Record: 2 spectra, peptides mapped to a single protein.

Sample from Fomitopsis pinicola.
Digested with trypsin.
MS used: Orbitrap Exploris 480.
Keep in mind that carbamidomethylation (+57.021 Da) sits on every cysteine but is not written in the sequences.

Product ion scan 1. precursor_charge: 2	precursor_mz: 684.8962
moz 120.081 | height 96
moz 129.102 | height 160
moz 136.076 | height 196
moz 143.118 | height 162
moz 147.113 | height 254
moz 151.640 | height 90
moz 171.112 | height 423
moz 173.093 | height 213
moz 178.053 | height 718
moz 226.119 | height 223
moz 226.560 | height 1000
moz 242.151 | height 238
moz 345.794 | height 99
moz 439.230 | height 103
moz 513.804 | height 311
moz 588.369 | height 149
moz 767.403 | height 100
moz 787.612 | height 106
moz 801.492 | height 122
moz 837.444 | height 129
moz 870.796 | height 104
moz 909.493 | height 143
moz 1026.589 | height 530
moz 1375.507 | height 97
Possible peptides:
1. VAATPQNVTNLIK (prob. 99%)
Fragment ions:
moz 120.081 | height 96 | ann ?
moz 129.102 | height 160 | ann y1-H2O
moz 136.076 | height 196 | ann ?
moz 143.118 | height 162 | ann a2
moz 147.113 | height 254 | ann y1
moz 151.640 | height 90 | ann ?
moz 171.112 | height 423 | ann b2
moz 173.093 | height 213 | ann ?
moz 178.053 | height 718 | ann ?
moz 226.119 | height 223 | ann ?
moz 226.560 | height 1000 | ann ?
moz 242.151 | height 238 | ann b3
moz 345.794 | height 99 | ann ?
moz 439.230 | height 103 | ann int PQNV
moz 513.804 | height 311 | ann y9++
moz 588.369 | height 149 | ann y5
moz 767.403 | height 100 | ann ?
moz 787.612 | height 106 | ann ?
moz 801.492 | height 122 | ann y7
moz 837.444 | height 129 | ann ?
moz 870.796 | height 104 | ann ?
moz 909.493 | height 143 | ann ?
moz 1026.589 | height 530 | ann y9
moz 1375.507 | height 97 | ann ?

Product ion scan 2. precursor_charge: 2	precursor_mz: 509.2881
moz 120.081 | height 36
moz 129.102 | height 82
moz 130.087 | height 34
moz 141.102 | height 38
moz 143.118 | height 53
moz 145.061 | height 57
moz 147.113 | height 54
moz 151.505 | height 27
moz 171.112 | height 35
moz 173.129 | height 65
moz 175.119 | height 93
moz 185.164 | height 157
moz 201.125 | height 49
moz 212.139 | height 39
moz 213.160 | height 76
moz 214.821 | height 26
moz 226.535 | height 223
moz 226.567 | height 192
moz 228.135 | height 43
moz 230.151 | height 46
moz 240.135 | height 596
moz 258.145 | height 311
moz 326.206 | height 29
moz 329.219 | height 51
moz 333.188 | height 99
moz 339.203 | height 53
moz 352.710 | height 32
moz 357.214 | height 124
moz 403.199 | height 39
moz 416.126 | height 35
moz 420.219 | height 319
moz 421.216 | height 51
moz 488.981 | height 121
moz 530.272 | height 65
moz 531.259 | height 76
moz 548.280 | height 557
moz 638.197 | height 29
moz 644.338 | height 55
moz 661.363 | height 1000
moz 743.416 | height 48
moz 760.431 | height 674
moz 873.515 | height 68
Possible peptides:
1. GSIVLQSGTR (prob. 99%)
Fragment ions:
moz 120.081 | height 36 | ann ?
moz 129.102 | height 82 | ann ?
moz 130.087 | height 34 | ann ?
moz 141.102 | height 38 | ann ?
moz 143.118 | height 53 | ann ?
moz 145.061 | height 57 | ann b2
moz 147.113 | height 54 | ann ?
moz 151.505 | height 27 | ann ?
moz 171.112 | height 35 | ann ?
moz 173.129 | height 65 | ann int SI-CO
moz 175.119 | height 93 | ann y1
moz 185.164 | height 157 | ann int IV-CO
moz 201.125 | height 49 | ann int SI
moz 212.139 | height 39 | ann ?
moz 213.160 | height 76 | ann int IV
moz 214.821 | height 26 | ann ?
moz 226.535 | height 223 | ann ?
moz 226.567 | height 192 | ann ?
moz 228.135 | height 43 | ann ?
moz 230.151 | height 46 | ann a3
moz 240.135 | height 596 | ann b3-H2O
moz 258.145 | height 311 | ann b3
moz 326.206 | height 29 | ann ?
moz 329.219 | height 51 | ann a4
moz 333.188 | height 99 | ann y3
moz 339.203 | height 53 | ann b4-H2O
moz 352.710 | height 32 | ann ?
moz 357.214 | height 124 | ann b4
moz 403.199 | height 39 | ann ?
moz 416.126 | height 35 | ann ?
moz 420.219 | height 319 | ann y4
moz 421.216 | height 51 | ann ?
moz 488.981 | height 121 | ann ?
moz 530.272 | height 65 | ann y5-H2O
moz 531.259 | height 76 | ann ?
moz 548.280 | height 557 | ann y5
moz 638.197 | height 29 | ann ?
moz 644.338 | height 55 | ann y6-NH3
moz 661.363 | height 1000 | ann y6
moz 743.416 | height 48 | ann ?
moz 760.431 | height 674 | ann y7
moz 873.515 | height 68 | ann y8

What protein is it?
NAD(P) transhydrogenase, mitochondrial (FOMPIDRAFT_125008, S8ELV9, Fomitopsis schrenkii).

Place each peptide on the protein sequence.
VAATPQNVTNLIK (54-66), GSIVLQSGTR (394-403).

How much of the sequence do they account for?
23 of the 1042 residues, or 2%.